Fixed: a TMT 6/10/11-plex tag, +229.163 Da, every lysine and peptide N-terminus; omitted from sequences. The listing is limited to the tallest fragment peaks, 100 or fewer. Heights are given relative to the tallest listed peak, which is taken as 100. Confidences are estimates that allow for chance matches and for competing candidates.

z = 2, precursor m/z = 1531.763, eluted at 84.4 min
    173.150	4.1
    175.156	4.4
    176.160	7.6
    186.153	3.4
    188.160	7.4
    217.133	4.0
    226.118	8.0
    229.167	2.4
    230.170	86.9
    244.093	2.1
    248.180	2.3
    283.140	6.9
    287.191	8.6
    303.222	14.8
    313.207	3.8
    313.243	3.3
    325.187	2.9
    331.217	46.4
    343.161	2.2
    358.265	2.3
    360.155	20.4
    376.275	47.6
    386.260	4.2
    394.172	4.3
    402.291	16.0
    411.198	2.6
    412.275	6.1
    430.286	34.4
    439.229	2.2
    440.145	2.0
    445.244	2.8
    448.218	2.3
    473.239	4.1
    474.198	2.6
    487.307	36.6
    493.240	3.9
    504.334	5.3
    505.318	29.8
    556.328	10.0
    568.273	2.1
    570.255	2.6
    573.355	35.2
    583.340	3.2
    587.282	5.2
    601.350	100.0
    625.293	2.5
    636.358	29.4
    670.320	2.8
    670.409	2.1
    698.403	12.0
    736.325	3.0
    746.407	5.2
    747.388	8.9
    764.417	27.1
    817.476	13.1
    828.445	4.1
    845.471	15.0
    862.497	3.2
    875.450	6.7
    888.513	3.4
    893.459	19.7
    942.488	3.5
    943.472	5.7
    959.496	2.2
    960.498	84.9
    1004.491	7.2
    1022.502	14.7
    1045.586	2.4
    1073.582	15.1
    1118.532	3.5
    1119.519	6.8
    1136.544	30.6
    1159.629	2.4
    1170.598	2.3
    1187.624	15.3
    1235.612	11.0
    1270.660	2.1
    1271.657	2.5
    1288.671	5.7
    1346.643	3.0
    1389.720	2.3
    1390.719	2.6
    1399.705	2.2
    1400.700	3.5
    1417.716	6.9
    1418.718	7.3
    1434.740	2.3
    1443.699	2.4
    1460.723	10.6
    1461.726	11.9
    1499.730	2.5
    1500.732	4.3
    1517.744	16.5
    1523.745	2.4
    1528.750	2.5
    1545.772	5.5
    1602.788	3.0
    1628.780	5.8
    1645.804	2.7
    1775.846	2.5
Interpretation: TVGNPFDLNTEQGPQVNEEQMEK
Confidence: confident
Modified residues: only the fixed ones
Calculated monoisotopic mass: 3061.5068 Da
Bonds covered: 21 of 22
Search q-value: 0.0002
Precursor neutral mass: 3061.511 Da
Stretches of unproven order: P14-Q15
Annotation: PQ internal = 226.118; whole tag = 230.170; NE internal = 244.093; QGP internal = 283.140; a(1) = 303.222; PQV internal = 325.187; b(1) = 331.217; DLN internal = 343.161; y(1)-H2O = 358.265; PFD internal = 360.155; y(1) = 376.275; a(2) = 402.291; QGPQ internal = 411.198; b(2)-H2O = 412.275; b(2) = 430.286; PQVN internal = 439.229; PFDL internal = 473.239; NPFD internal = 474.198; b(3) = 487.307; y(2) = 505.318; PQVNE internal = 568.273; a(4) = 573.355; b(4)-H2O = 583.340; PFDLN internal = 587.282; b(4) = 601.350; y(3) = 636.358; a(5) = 670.409; b(5) = 698.403; y(4)-H2O = 746.407; y(4)-NH3 = 747.388; y(4) = 764.417; a(6) = 817.476; b(6)-NH3 = 828.445; b(6) = 845.471; y(5)-H2O = 875.450; y(5) = 893.459; b(7)-H2O = 942.488; b(7)-NH3 = 943.472; b(7) = 960.498; y(6)-H2O = 1004.491; y(6) = 1022.502; a(8) = 1045.586; b(8) = 1073.582; y(7)-H2O = 1118.532; y(7)-NH3 = 1119.519; y(7) = 1136.544; a(9) = 1159.629; b(9)-NH3 = 1170.598; b(9) = 1187.624; y(8) = 1235.612; b(10)-H2O = 1270.660; b(10)-H2O+i = 1271.657; b(10) = 1288.671; y(9)-NH3 = 1346.643; a(11) = 1389.720; a(11)+i = 1390.719; b(11)-H2O = 1399.705; b(11)-NH3 = 1400.700; b(11) = 1417.716; b(11)+i = 1418.718; y(10)-NH3 = 1443.699; y(10) = 1460.723; y(10)+i = 1461.726; y(11)-H2O = 1499.730; y(11)-H2O+i = 1500.732; y(11) = 1517.744; b(12)-NH3 = 1528.750; b(12) = 1545.772; b(13) = 1602.788; y(12)-NH3 = 1628.780; y(12) = 1645.804

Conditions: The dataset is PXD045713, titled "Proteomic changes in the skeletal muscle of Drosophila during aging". Biological source: Drosophila melanogaster. Recorded for this sample: run type: fraction series; strain: w1118; material: thorax (skeletal muscle), male; mixed conditions: age 1 week and 8 weeks; fraction: 13. Proteins were subjected to digestion with trypsin. Fragment spectra were generated by HCD and measured on Orbitrap Fusion.